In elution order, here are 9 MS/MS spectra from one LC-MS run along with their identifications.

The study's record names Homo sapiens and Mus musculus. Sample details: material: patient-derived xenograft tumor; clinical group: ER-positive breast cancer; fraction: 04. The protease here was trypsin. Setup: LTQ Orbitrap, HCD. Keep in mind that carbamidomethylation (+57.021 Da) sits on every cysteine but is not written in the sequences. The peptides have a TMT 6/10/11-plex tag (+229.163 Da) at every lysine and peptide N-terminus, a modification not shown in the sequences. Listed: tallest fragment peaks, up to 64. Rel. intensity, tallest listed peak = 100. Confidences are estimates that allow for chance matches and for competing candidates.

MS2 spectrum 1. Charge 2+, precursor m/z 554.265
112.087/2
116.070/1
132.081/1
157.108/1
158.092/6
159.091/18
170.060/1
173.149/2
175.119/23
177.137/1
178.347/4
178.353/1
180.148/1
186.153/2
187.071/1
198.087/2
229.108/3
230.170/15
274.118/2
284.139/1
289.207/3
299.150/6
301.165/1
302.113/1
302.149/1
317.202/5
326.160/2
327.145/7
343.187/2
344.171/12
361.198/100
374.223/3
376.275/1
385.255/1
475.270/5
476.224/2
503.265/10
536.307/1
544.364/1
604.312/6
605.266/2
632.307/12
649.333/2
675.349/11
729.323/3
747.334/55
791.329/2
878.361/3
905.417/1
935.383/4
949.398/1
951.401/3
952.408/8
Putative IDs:
  SGEEDWR: 0.99
Modified residues: only the fixed ones; Formula: C44[13C]4H71N12[15N]O17; Calculated monoisotopic mass: 1106.5195 Da; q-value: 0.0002; Observed mass: 1106.515 Da
Fragment assignments:
- 175.12: y1
- 361.20: y2
- 476.22: y3
- 605.27: y4
- 791.33: y6
- 317.20: b1
- 374.22: b2
- 503.27: b3
- 632.31: b4
- 747.33: b5
- 157.11: y1-H2O
- 158.09: y1-NH3
- 343.19: y2-H2O
- 344.17: y2-NH3
- 729.32: b5-H2O
- 289.21: a1
- 475.27: a3
- 604.31: a4
- 187.07: GE internal
- 274.12: DW-CO internal
- 302.11: DW internal
- 112.09: Imm-R-NH3
- 159.09: Imm-W
- 230.17: cleaved tag

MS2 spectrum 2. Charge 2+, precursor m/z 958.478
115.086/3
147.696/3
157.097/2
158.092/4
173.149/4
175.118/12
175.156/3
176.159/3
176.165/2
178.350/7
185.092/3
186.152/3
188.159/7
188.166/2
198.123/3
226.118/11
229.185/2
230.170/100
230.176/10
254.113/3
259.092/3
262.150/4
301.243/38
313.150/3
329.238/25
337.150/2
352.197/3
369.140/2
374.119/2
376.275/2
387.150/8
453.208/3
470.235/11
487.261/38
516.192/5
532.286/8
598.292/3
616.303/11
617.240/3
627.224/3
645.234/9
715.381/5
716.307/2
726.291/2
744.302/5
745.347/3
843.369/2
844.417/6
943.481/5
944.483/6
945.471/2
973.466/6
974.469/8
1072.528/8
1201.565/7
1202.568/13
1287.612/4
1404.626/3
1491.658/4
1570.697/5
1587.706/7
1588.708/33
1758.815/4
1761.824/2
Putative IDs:
  VPSSDEEVVEEPQSR: 0.99
Modified residues: only the fixed ones; Formula: C77[13C]4H131N20[15N]O32; Calculated monoisotopic mass: 1914.9374 Da; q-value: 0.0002; Observed mass: 1914.941 Da
Fragment assignments:
- 175.12: y1
- 262.15: y2
- 487.26: y4
- 616.30: y5
- 745.35: y6
- 943.48: y8
- 1201.57: y10
- 1587.71: y14
- 329.24: b1
- 715.38: b5
- 844.42: b6
- 973.47: b7
- 1072.53: b8
- 158.09: y1-NH3
- 470.24: y4-NH3
- 598.29: y5-H2O
- 301.24: a1
- 945.47: a7
- 313.15: PQS internal
- 374.12: DEE internal
- 387.15: PSSD internal
- 516.19: PSSDE internal
- 645.23: PSSDEE internal
- 230.17: cleaved tag

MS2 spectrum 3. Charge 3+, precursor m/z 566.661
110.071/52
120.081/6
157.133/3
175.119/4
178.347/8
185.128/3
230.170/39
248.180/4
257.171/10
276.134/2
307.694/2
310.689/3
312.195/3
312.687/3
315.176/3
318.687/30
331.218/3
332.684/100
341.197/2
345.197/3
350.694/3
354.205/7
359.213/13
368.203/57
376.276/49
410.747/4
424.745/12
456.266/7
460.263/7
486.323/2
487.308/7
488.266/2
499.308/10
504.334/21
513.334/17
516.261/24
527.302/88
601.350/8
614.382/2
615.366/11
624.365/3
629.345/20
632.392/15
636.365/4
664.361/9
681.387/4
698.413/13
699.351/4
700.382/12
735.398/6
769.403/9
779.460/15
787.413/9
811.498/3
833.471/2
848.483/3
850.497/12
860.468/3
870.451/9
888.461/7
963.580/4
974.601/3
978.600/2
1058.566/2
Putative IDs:
  EPAHALAFQQK: 0.99
Modified residues: only the fixed ones; Formula: C72[13C]8H126N18[15N]2O20; Calculated monoisotopic mass: 1696.9666 Da; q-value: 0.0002; Observed mass: 1696.961 Da
Fragment assignments:
- 376.28: y1
- 504.33: y2
- 632.39: y3
- 779.46: y4
- 850.50: y5
- 963.58: y6
- 359.21: b1
- 456.27: b2
- 527.30: b3
- 664.36: b4
- 332.68: b4^2
- 735.40: b5
- 368.20: b5^2
- 848.48: b6
- 424.75: b6^2
- 460.26: b7^2
- 486.32: y2-H2O
- 487.31: y2-NH3
- 614.38: y3-H2O
- 615.37: y3-NH3
- 833.47: y5-NH3
- 331.22: a1
- 499.31: a3
- 636.37: a4
- 157.13: AL-CO internal
- 185.13: AL internal
- 276.13: FQ internal
- 110.07: Imm-H
- 120.08: Imm-F
- 230.17: cleaved tag

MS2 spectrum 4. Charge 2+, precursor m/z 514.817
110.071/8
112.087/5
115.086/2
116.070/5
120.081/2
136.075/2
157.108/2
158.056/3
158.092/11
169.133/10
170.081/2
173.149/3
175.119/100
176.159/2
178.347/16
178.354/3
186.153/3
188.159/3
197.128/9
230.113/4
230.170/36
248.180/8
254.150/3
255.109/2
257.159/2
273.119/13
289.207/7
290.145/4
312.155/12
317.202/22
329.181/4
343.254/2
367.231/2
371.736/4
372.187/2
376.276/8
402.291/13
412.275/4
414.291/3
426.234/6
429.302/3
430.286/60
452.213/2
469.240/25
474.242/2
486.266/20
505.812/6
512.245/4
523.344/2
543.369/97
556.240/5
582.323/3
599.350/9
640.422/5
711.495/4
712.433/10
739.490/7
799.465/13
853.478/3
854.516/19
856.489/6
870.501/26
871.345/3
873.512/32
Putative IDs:
  SLLPVDR: 0.99
Modified residues: only the fixed ones; Formula: C43[13C]4H82N11[15N]O13; Calculated monoisotopic mass: 1027.6229 Da; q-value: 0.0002; Observed mass: 1027.619 Da
Fragment assignments:
- 175.12: y1
- 290.15: y2
- 486.27: y4
- 599.35: y5
- 712.43: y6
- 317.20: b1
- 430.29: b2
- 543.37: b3
- 640.42: b4
- 739.49: b5
- 854.52: b6
- 157.11: y1-H2O
- 158.09: y1-NH3
- 273.12: y2-NH3
- 372.19: y3-NH3
- 469.24: y4-NH3
- 582.32: y5-NH3
- 412.28: b2-H2O
- 289.21: a1
- 402.29: a2
- 711.50: a5
- 505.81: parent-H2O^2
- 169.13: PV-CO internal
- 197.13: PV internal
- 312.16: PVD internal
- 112.09: Imm-R-NH3
- 230.17: cleaved tag

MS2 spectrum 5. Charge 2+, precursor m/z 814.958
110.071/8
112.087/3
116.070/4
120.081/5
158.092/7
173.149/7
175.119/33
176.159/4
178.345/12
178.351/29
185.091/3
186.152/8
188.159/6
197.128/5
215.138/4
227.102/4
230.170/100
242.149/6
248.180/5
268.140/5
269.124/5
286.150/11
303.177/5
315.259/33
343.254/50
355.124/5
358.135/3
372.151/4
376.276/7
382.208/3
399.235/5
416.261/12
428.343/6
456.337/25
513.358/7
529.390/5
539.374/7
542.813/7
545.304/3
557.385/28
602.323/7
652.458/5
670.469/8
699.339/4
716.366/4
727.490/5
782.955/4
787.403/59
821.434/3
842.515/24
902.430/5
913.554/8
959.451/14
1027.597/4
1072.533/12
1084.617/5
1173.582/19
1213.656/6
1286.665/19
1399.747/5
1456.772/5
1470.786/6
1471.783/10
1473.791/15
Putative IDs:
  LLTIGDANGEIQR: 0.99
Modified residues: only the fixed ones; Formula: C67[13C]4H122N19[15N]O23; Calculated monoisotopic mass: 1627.9096 Da; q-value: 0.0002; Observed mass: 1627.901 Da
Fragment assignments:
- 175.12: y1
- 303.18: y2
- 416.26: y3
- 545.30: y4
- 602.32: y5
- 716.37: y6
- 787.40: y7
- 902.43: y8
- 959.45: y9
- 1072.53: y10
- 1173.58: y11
- 1286.67: y12
- 343.25: b1
- 456.34: b2
- 557.39: b3
- 670.47: b4
- 727.49: b5
- 842.52: b6
- 913.55: b7
- 1027.60: b8
- 1084.62: b9
- 1213.66: b10
- 158.09: y1-NH3
- 286.15: y2-NH3
- 399.24: y3-NH3
- 699.34: y6-NH3
- 539.37: b3-H2O
- 652.46: b4-H2O
- 315.26: a1
- 428.34: a2
- 529.39: a3
- 197.13: LT-H2O internal
- 215.14: LT internal
- 242.15: IQ internal
- 358.14: GDAN internal
- 372.15: ANGE internal
- 112.09: Imm-R-NH3
- 230.17: cleaved tag

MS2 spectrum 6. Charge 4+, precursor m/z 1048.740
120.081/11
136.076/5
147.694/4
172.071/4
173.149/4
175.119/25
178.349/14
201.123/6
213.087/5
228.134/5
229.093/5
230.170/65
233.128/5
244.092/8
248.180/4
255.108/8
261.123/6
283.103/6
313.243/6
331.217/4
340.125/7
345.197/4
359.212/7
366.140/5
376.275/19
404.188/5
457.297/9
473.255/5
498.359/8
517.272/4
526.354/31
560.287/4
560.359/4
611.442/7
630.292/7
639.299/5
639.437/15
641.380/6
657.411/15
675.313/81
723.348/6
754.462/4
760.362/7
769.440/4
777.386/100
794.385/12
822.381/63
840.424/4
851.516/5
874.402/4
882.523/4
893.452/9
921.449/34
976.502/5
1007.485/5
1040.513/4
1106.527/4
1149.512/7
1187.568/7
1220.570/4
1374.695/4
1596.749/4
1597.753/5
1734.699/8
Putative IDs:
  ENSDFVQGNGADLQDPAKIPDEEDQEDPYLNDR: 0.90
Modified residues: only the fixed ones; Formula: C172[13C]8H273N45[15N]2O68; Calculated monoisotopic mass: 4190.9558 Da; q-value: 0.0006; Observed mass: 4190.931 Da
Fragment assignments:
- 175.12: y1
- 404.19: y3
- 517.27: y4
- 777.39: y6
- 1149.51: y9
- 1734.70: y14
- 359.21: b1
- 473.26: b2
- 560.29: b3
- 675.31: b4
- 822.38: b5
- 921.45: b6
- 1106.53: b8
- 1220.57: b9
- 760.36: y6-NH3
- 874.40: y7-H2O
- 331.22: a1
- 794.39: a5
- 893.45: a6
- 172.07: GN internal
- 213.09: DP internal
- 228.13: VQ internal
- 229.09: GNG internal
- 233.13: PY-CO internal
- 244.09: QD internal
- 261.12: PY internal
- 526.35: PAK internal
- 639.44: PAKI internal
- 641.38: DPAK internal
- 851.52: PAKIPD internal
- 120.08: Imm-F
- 136.08: Imm-Y
- 230.17: cleaved tag

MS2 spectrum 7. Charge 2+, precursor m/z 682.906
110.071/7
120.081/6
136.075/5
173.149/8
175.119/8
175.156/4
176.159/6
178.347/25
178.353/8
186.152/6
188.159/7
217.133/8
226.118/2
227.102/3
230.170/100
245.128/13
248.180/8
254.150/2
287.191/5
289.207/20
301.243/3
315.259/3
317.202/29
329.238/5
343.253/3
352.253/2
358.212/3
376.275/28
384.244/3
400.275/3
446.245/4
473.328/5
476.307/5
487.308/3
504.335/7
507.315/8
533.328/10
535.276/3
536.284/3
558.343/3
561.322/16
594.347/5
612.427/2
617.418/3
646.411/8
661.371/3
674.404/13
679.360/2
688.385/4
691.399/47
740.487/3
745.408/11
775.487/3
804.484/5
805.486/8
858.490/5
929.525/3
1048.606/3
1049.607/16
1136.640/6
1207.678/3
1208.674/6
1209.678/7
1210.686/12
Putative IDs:
  SPFLPSMK: 0.99
Modified residues: only the fixed ones; Formula: C58[13C]8H107N11[15N]2O15S; Calculated monoisotopic mass: 1363.7939 Da; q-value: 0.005; Observed mass: 1363.797 Da
Fragment assignments:
- 376.28: y1
- 507.32: y2
- 594.35: y3
- 691.40: y4
- 804.48: y5
- 1048.61: y7
- 317.20: b1
- 561.32: b3
- 674.40: b4
- 858.49: b6
- 289.21: a1
- 533.33: a3
- 646.41: a4
- 358.21: PFL internal
- 120.08: Imm-F
- 230.17: cleaved tag

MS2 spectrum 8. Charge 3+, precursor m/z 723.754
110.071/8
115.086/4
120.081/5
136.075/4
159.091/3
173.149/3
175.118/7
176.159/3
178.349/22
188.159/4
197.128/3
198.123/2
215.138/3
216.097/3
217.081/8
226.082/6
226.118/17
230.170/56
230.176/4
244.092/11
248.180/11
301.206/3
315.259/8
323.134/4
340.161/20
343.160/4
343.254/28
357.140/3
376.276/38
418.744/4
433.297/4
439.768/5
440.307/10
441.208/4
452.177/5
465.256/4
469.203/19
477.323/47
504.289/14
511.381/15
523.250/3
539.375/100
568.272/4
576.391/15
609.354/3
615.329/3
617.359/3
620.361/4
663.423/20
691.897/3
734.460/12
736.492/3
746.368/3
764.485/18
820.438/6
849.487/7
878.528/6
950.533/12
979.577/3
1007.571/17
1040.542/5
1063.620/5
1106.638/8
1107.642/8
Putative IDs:
  LPVPQNEVITDASVTK: 0.99
Modified residues: only the fixed ones; Formula: C91[13C]8H167N21[15N]2O30; Calculated monoisotopic mass: 2168.2458 Da; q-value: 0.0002; Observed mass: 2168.240 Da
Fragment assignments:
- 376.28: y1
- 477.32: y2
- 576.39: y3
- 663.42: y4
- 734.46: y5
- 849.49: y6
- 950.53: y7
- 1063.62: y8
- 343.25: b1
- 440.31: b2
- 539.38: b3
- 764.49: b5
- 878.53: b6
- 1007.57: b7
- 1106.64: b8
- 315.26: a1
- 511.38: a3
- 736.49: a5
- 979.58: a7
- 197.13: PV internal
- 198.12: PQ-CO internal
- 215.14: IT internal
- 216.10: NE-CO internal
- 217.08: TD internal
- 226.08: NE-H2O internal
- 226.12: PQ internal
- 244.09: NE internal
- 340.16: PQN internal
- 343.16: NEV internal
- 469.20: PQNE internal
- 568.27: PQNEV internal
- 230.17: cleaved tag
- 1107.64: b8 iso1

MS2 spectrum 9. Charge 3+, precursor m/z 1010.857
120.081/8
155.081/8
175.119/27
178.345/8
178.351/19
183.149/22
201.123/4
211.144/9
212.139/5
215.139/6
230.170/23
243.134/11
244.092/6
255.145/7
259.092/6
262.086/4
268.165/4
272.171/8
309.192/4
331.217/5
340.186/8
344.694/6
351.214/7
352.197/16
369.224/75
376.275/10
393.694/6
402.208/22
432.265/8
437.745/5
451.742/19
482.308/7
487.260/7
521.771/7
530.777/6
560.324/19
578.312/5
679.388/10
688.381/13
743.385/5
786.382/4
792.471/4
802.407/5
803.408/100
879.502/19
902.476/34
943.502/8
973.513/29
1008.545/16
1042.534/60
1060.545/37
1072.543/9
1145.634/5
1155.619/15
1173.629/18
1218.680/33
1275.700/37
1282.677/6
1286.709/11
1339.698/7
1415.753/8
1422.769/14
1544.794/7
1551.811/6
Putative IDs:
  TTQQDVASLLEEFGPIESINM(ox)IPPR: 0.99
Modified residues: oxidation on M21; Formula: C130[13C]4H217N32[15N]O44S; Calculated monoisotopic mass: 3029.5582 Da; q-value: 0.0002; Observed mass: 3029.549 Da
Fragment assignments:
- 175.12: y1
- 272.17: y2
- 369.22: y3
- 482.31: y4
- 743.39: y6
- 943.50: y8
- 1072.54: y9
- 1282.68: y11
- 1339.70: y12
- 331.22: b1
- 432.27: b2
- 560.32: b3
- 688.38: b4
- 803.41: b5
- 902.48: b6
- 973.51: b7
- 1060.55: b8
- 1173.63: b9
- 1286.71: b10
- 1415.75: b11
- 1544.79: b12
- 255.15: y2-NH3
- 351.21: y3-H2O
- 352.20: y3-NH3
- 679.39: y6-CH4SO
- 792.47: y7-CH4SO
- 879.50: y8-CH4SO
- 1008.55: y9-CH4SO
- 1218.68: y11-CH4SO
- 1275.70: y12-CH4SO
- 1422.77: y13-CH4SO
- 1551.81: y14-CH4SO
- 786.38: b5-NH3
- 1042.53: b8-H2O
- 1155.62: b9-H2O
- 1145.63: a9
- 155.08: GP internal
- 183.15: PI-CO internal
- 201.12: SL internal
- 211.14: PI internal
- 215.14: LE-CO internal
- 243.13: LE internal
- 244.09: QD internal
- 259.09: EE internal
- 262.09: NM(ox) internal
- 268.17: GPI internal
- 340.19: PIE internal
- 120.08: Imm-F
- 230.17: cleaved tag